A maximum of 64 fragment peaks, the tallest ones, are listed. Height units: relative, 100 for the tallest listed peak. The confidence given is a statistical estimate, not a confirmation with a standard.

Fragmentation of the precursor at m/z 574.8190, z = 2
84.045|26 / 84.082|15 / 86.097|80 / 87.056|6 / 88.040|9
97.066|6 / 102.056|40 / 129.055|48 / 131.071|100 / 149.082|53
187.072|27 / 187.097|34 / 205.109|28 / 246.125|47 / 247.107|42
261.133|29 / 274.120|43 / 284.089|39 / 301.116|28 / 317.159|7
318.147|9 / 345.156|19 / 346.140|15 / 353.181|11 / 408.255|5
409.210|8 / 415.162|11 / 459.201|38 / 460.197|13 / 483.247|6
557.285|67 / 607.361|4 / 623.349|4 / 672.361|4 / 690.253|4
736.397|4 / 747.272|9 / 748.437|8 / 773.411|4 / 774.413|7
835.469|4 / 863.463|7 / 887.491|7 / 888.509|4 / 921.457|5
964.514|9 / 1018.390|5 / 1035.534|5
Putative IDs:
1) IATDGVNAFLK	0.98
Modified residues: none
Elemental formula: C52H85N13O16
Monoisotopic mass: 1147.6237 Da
Share of listed intensity explained: 21%
Cleavages seen: 5 of 10
Protein match: Signal recognition particle 54 kDa protein (PF3D7_1450100, Q8IKX4)
Taxon: Plasmodium falciparum
Observed mass: 1147.623 Da
Order not fixed by the main ion series: G5-V6, N7-K11
Peak annotations:
748.437: y(7)
863.463: y(8)
964.514: y(9)
1035.534: y(10)
557.285: b(6)
84.082: imm(K-17)
86.097: imm(L/I)
87.056: imm(N)
88.040: imm(D)

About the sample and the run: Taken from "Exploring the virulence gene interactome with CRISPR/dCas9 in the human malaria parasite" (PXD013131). Sample origin: Plasmodium falciparum 3D7. Sample details: strain: 3D7. Proteins were digested with trypsin. The instrument was Q Exactive HF-X, and the fragmentation method was HCD.